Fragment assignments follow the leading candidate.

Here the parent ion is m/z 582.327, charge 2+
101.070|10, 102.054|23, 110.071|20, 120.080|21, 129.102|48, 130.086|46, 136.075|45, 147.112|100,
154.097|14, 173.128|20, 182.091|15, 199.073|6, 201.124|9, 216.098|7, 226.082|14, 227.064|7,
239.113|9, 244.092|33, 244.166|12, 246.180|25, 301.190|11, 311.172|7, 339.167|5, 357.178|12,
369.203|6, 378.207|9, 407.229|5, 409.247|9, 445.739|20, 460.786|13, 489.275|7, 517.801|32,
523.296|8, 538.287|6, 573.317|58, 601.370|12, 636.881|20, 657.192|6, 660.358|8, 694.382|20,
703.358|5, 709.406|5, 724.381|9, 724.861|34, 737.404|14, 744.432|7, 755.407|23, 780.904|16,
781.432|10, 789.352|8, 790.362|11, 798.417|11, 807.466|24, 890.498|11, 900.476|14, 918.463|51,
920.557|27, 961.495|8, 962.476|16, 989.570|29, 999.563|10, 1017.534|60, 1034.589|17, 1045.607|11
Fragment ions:
y1: 147.112
y2: 246.180
y3: 409.247
y4: 538.287
y5: 694.382
y6: 807.466
y7: 920.557
y7++: 460.786
y8: 1034.589
y8++: 517.801
b2: 244.092
b3: 357.178
b6: 755.407
b6++: 378.207
b7: 918.463
b8: 1017.534
y1-H2O: 129.102
y1-NH3: 130.086
b2-H2O: 226.082
b2-NH3: 227.064
b3-H2O: 339.167
b6-H2O: 737.404
b6-H2O++: 369.203
a1: 102.054
a2: 216.098
parent-H2O++: 573.317
Y immonium: 136.075
Putative peptide: ENLIREYVK
Assignment confidence: firm
Close rivals: none found
Elemental formula: C52H86N14O16
Calculated mass: 1162.6346 Da
Matched intensity: 62%
Bond coverage: 8 of 8
Source protein: Tyrosine-protein kinase SYK (SYK, P43405)
Location: 125-133
Taxon: Homo sapiens

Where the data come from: Organism: Homo sapiens. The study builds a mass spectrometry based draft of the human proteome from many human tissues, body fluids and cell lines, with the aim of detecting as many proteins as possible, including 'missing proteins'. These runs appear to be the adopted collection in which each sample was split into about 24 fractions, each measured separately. The protease here was trypsin. Fragmentation = HCD.